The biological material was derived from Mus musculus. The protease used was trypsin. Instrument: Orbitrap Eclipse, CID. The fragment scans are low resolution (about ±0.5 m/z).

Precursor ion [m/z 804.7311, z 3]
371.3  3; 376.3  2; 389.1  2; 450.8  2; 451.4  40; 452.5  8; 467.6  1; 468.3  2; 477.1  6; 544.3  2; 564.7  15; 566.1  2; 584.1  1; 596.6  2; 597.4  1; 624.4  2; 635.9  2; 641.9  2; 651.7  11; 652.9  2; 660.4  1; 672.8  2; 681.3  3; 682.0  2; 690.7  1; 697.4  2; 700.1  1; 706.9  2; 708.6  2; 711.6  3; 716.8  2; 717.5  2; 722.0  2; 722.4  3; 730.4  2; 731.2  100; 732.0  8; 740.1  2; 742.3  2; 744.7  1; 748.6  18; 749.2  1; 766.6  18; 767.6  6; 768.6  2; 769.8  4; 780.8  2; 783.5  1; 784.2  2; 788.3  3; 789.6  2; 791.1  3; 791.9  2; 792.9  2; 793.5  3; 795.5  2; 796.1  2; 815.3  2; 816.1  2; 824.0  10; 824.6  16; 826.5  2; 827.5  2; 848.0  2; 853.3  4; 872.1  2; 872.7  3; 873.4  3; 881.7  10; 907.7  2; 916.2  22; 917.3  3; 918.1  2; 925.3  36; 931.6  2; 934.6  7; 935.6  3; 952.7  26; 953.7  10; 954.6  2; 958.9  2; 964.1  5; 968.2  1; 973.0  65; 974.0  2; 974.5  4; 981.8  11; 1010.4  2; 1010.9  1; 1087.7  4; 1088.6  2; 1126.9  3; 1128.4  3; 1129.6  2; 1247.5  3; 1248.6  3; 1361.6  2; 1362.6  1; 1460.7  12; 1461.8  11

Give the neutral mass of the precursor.
Multiplying (m/z − 1.00728) by 3 gives a neutral mass of 2411.171 Da.

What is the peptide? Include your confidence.
[TMTpro]-AGYDDFNC[Carbamidomethyl]NVWDSLK[TMTpro] - 0.99

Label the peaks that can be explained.
y1 451.4, y2 564.7, y3 651.7, y4 766.6, y5 952.7, y5^2 477.1, b1 376.3, b3 596.6, b4 711.6, b5 826.5, b7 1087.7, b8 1247.5, b9 1361.6, b10 1460.7, b10^2 731.2, b11^2 824.0, b12^2 881.7, b13^2 925.3, y4-H2O 748.6, y5-H2O 934.6, b13-H2O^2 916.2, b14^2 or y13-H2O^2 981.8, y1 isotope 452.5, y4 isotope 767.6, y5 isotope 953.7, b7 isotope 1088.6, b8 isotope 1248.6, b9 isotope 1362.6, b10 isotope 1461.8

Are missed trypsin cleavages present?
The peptide contains none.